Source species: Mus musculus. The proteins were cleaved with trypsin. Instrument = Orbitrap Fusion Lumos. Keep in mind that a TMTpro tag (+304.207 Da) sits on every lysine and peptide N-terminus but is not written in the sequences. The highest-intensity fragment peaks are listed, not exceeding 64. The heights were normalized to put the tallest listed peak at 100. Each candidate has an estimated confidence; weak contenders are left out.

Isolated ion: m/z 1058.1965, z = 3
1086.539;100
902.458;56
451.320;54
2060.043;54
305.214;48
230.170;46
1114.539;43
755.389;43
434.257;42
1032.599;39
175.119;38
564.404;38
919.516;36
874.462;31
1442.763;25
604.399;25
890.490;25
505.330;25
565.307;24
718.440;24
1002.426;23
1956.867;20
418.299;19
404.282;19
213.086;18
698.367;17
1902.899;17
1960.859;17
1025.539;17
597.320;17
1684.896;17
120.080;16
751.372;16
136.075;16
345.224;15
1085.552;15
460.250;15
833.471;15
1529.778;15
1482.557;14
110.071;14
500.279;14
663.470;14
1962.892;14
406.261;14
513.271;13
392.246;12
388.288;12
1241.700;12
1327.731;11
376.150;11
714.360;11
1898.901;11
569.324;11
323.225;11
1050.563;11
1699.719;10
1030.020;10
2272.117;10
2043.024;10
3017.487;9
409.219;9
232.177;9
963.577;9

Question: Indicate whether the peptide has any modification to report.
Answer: No, nothing to report.

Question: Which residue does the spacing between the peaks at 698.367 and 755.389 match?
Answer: Gap of 57.022 observed, consistent with residue mass 57.021 for glycine (G).

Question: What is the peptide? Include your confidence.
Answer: EYTGFPDPYDELNSGKGEGVAYR 0.99

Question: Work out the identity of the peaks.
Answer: 120.080 is imm. F, 136.075 is imm. Y, 175.119 is y1, 305.214 is intact tag, 376.150 is DPY internal, 406.261 is a1, 409.219 is y3, 434.257 is b1, 565.307 is y5, 569.324 is a2, 597.320 is b2, 698.367 is b3, 751.372 is y7, 755.389 is b4, 874.462 is a5, 902.458 is b5, 1030.020 is y16++, 1086.539 is a7, 1114.539 is b7, 1327.731 is y10

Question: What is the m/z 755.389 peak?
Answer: What appears at m/z 755.389 is b4, namely the first 4 residues (EYTG), charge 1+.